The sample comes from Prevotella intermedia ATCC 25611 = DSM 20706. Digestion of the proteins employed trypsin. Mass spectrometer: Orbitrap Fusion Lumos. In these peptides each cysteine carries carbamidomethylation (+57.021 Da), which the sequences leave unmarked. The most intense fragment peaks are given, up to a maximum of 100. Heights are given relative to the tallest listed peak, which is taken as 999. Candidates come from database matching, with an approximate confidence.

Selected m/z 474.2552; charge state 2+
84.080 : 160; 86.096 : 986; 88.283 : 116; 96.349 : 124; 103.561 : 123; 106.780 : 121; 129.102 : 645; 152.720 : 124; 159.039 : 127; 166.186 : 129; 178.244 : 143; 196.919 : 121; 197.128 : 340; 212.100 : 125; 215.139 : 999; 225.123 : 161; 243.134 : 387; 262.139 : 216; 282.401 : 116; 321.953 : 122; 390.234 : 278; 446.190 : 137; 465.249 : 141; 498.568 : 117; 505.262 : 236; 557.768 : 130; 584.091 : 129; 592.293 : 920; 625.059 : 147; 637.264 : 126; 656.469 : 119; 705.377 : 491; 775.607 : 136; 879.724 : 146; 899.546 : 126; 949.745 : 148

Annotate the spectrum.
84.080	Imm-K-NH3
86.096	Imm-L/I
129.102	y1-H2O+
215.139	a2+
225.123	b2-H2O+
243.134	b2+
262.139	y2+
390.234	y3+
446.190	internal SDKD
465.249	precursor-H2O++
505.262	y4+
592.293	y5+
705.377	y6+

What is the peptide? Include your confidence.
#1 ELISDKDK (99%)